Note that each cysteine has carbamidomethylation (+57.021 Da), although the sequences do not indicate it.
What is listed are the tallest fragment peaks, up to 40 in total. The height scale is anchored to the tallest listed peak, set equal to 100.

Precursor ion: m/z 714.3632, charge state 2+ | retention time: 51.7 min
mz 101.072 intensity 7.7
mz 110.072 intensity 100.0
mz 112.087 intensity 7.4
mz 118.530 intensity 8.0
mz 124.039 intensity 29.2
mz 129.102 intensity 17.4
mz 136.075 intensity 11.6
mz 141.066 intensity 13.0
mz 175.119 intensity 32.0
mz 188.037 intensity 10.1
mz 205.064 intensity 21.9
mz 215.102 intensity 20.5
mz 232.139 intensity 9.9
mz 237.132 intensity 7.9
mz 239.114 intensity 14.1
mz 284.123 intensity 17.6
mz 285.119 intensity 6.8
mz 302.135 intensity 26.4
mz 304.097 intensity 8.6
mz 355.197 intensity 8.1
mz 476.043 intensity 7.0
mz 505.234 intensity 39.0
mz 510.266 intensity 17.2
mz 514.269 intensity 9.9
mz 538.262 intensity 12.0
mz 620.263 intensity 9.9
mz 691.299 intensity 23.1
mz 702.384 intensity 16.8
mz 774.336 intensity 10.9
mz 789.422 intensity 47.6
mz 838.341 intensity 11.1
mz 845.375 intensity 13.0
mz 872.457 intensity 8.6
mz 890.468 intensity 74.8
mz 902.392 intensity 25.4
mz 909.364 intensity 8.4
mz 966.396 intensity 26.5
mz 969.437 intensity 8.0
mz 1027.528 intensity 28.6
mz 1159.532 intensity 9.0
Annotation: Imm-Q 101.072, Imm-H 110.072, Imm-R-NH3 112.087, y1 175.119, b2 215.102, y2 232.139, int(HT) 239.114, b3-H2O 284.123, b3 302.135, a5 510.266, y10++ 514.269, b5 538.262, y7 702.384, y8 789.422, y9-H2O 872.457, y9 890.468, y10 1027.528
Assignment: VDSVHTSGITAQGR
Match probability: 99%
Formula: C58H98N20O22
Calculated mass: 1426.7165 Da
Intensity explained: 57%
Protein: PF04412 family protein (L490_3979, A0ABR4RB51)
Protein's organism: Bordetella bronchiseptica
Order not shown by the fragments: V1-D2, G8-Q12
Likely also present: GM(ox)GSLGAM(ox)ADGSADR (2+, m/z 714.30): b2 205.064, y5 505.234, y6 620.263, y7 691.299, y8 838.341, y10 966.396

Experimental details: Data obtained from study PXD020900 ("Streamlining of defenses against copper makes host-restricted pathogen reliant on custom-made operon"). organism=Bordetella bronchiseptica. Recorded for this sample: material: cells; medium: Stainer-Scholte medium. Proteolytic enzyme: trypsin. MS used: Q Exactive.